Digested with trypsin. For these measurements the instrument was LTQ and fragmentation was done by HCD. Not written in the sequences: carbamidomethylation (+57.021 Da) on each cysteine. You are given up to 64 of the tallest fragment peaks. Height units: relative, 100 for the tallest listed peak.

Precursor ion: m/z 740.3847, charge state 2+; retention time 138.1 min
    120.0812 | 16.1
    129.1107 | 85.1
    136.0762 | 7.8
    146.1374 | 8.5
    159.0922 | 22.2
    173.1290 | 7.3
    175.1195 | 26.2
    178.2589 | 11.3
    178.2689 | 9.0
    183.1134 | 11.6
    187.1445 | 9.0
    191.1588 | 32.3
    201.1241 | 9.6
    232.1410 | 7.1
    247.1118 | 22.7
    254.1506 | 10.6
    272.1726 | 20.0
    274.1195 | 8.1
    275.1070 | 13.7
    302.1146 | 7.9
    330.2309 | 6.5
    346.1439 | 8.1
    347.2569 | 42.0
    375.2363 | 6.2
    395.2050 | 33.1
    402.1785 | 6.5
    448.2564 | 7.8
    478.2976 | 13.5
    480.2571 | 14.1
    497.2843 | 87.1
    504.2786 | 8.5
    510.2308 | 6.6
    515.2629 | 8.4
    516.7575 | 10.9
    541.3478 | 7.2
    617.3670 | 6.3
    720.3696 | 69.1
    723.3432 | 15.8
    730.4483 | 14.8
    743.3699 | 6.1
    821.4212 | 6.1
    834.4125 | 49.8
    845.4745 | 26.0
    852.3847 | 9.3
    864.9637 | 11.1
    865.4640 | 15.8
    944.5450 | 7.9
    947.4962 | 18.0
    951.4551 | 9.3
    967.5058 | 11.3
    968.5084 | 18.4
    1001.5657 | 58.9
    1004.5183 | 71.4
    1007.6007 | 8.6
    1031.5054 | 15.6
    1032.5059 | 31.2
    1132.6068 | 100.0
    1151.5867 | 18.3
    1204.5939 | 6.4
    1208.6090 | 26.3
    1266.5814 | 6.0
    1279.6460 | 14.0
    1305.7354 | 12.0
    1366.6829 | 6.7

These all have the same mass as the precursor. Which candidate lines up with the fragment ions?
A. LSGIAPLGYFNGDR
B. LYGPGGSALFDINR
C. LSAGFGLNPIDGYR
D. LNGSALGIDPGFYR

Candidate C. Ion types: b and y; matched: 4 for A, 2 for B, 12 for C and 2 for D.

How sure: 0.99
Peaks accounted for: 120.0812 (Imm-F), 136.0762 (Imm-Y), 173.1290 (a2), 175.1195 (y1), 183.1134 (b2-H2O), 201.1241 (b2), 254.1506 (b3-H2O), 395.2050 (y3), 510.2308 (y4), 515.2629 (b6-H2O), 720.3696 (y6), 743.3699 (b8-NH3), 834.4125 (y7), 947.4962 (y8), 1004.5183 (y9), 1151.5867 (y10), 1208.6090 (y11), 1279.6460 (y12), 1366.6829 (y13)